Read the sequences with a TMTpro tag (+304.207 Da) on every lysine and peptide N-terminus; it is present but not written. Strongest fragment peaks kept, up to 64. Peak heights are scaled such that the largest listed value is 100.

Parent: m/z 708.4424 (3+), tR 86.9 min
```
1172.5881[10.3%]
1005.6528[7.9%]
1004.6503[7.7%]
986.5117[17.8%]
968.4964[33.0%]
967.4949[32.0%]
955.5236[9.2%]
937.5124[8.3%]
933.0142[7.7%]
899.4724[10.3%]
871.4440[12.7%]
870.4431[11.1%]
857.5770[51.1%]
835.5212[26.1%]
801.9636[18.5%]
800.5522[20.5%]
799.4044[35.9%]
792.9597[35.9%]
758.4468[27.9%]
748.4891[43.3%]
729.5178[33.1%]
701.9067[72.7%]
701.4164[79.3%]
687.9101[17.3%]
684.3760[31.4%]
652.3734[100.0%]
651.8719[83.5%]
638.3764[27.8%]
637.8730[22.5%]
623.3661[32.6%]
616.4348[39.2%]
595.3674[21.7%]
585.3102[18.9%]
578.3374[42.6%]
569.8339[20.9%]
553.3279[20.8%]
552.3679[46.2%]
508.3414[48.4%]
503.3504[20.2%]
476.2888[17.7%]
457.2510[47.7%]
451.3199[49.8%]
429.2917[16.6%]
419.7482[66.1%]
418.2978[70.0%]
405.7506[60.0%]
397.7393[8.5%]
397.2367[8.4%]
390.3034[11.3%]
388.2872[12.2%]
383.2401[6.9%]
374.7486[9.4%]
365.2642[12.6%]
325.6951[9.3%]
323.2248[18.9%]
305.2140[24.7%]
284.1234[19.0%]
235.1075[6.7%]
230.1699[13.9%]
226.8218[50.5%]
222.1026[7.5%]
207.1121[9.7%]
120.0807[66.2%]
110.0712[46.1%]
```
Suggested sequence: VVILAGFQGVSPVTK
Estimated probability: 0.99
Calculated monoisotopic mass: 2122.3011 Da
Explained intensity: 24%
Observed mass: 2122.305 Da
Fragment matches: {"immonium F": 120.0807, "whole tag": 305.2140, "y4++": 374.7486, "y1+": 451.3199, "b2+": 503.3504, "y2+": 552.3679, "b3+": 616.4348, "b4+": 729.5178, "y4+": 748.4891, "b5+": 800.5522, "y5+": 835.5212, "b6+": 857.5770, "b7+": 1004.6503, "b7+ 13C": 1005.6528}

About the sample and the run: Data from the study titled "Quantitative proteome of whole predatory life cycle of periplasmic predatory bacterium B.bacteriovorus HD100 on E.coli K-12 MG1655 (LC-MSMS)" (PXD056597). Biological source: Bdellovibrio bacteriovorus HD100. Conditions of this sample: strain: HD100 and K-12 MG1655; material: cell pellet; genotype: wild type; medium: Ca/HEPES buffer. For digestion, trypsin was used. Data were collected on Orbitrap Fusion Lumos.